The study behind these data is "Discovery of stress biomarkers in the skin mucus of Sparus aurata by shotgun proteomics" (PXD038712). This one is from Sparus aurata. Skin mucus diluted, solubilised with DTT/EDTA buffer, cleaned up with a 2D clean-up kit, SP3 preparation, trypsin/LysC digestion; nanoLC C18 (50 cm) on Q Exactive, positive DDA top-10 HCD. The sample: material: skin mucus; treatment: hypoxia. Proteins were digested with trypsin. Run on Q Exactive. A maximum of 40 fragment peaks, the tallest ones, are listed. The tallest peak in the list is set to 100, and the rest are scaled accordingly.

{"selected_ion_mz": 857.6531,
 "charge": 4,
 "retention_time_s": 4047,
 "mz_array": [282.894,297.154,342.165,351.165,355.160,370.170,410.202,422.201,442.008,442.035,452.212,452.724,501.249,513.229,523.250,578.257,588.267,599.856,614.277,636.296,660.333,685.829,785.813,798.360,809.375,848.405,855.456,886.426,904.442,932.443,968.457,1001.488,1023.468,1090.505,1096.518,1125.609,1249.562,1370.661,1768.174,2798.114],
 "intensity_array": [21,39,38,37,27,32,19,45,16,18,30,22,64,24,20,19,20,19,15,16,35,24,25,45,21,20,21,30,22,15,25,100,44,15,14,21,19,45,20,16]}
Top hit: EPAAASSPSPQPEPQAPEQASPGTNPPSSYKPEP
ID confidence: low
Close rivals: none in contention
Assignments: 1001.49 y9 | 501.25 y9(2+) | 1370.66 y13 | 422.20 b5-H2O | 798.36 b9 | 1023.47 b11 | 297.15 int PQA | 342.17 y3 | 351.17 b4-H2O | 660.33 int PPSSYK | 370.17 int PGTN | 452.21 int PQPE | 886.43 y8-H2O | 355.16 int QPE | 968.46 y19-H2O(2+) | 513.23 int PEQAS | 685.83 y13(2+) | 904.44 y8 | 452.72 y8(2+) | 523.25 int PEPQA | 410.20 int PSPQ | 1249.56 b13 | 636.30 int PSPQPE | 614.28 b7